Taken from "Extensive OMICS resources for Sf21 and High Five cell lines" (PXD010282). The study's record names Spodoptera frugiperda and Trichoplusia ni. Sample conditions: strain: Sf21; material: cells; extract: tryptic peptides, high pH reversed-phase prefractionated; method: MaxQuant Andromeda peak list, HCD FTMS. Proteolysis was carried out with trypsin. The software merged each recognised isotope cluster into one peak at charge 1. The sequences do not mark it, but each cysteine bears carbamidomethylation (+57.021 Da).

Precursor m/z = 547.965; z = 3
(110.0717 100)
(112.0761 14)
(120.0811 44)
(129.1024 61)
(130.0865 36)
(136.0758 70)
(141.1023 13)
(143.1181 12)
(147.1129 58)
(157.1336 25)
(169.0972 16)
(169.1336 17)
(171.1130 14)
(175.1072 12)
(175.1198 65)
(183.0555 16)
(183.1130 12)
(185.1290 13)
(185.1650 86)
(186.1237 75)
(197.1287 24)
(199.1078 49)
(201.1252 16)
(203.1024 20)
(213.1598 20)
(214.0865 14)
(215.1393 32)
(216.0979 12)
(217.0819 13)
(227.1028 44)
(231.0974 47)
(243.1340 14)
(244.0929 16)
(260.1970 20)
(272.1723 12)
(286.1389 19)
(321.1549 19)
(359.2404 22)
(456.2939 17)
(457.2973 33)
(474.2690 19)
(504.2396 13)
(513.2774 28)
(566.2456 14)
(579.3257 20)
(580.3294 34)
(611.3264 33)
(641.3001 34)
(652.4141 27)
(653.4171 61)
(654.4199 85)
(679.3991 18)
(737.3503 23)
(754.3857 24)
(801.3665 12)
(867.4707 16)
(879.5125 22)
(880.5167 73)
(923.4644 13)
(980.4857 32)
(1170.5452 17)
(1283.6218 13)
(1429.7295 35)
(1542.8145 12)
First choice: VLNENEEIRDVALK
Estimated confidence: more likely than not, 70%
Neutral mass: 1640.873 Da
Marked peaks:
(110.0717 100) unknown
(112.0761 14) unknown
(120.0811 44) unknown
(129.1024 61) y1-H2O
(130.0865 36) y1-NH3
(136.0758 70) unknown
(141.1023 13) unknown
(143.1181 12) unknown
(147.1129 58) y1
(157.1336 25) unknown
(169.0972 16) unknown
(169.1336 17) unknown
(171.1130 14) unknown
(175.1072 12) unknown
(175.1198 65) unknown
(183.0555 16) unknown
(183.1130 12) unknown
(185.1290 13) unknown
(185.1650 86) a2
(186.1237 75) unknown
(197.1287 24) unknown
(199.1078 49) unknown
(201.1252 16) unknown
(203.1024 20) unknown
(213.1598 20) b2
(214.0865 14) unknown
(215.1393 32) unknown
(216.0979 12) unknown
(217.0819 13) unknown
(227.1028 44) unknown
(231.0974 47) unknown
(243.1340 14) unknown
(244.0929 16) unknown
(260.1970 20) y2
(272.1723 12) unknown
(286.1389 19) unknown
(321.1549 19) unknown
(359.2404 22) unknown
(456.2939 17) unknown
(457.2973 33) unknown
(474.2690 19) unknown
(504.2396 13) unknown
(513.2774 28) unknown
(566.2456 14) unknown
(579.3257 20) unknown
(580.3294 34) unknown
(611.3264 33) unknown
(641.3001 34) unknown
(652.4141 27) unknown
(653.4171 61) unknown
(654.4199 85) unknown
(679.3991 18) unknown
(737.3503 23) unknown
(754.3857 24) unknown
(801.3665 12) unknown
(867.4707 16) unknown
(879.5125 22) unknown
(880.5167 73) unknown
(923.4644 13) unknown
(980.4857 32) unknown
(1170.5452 17) unknown
(1283.6218 13) unknown
(1429.7295 35) y12
(1542.8145 12) y13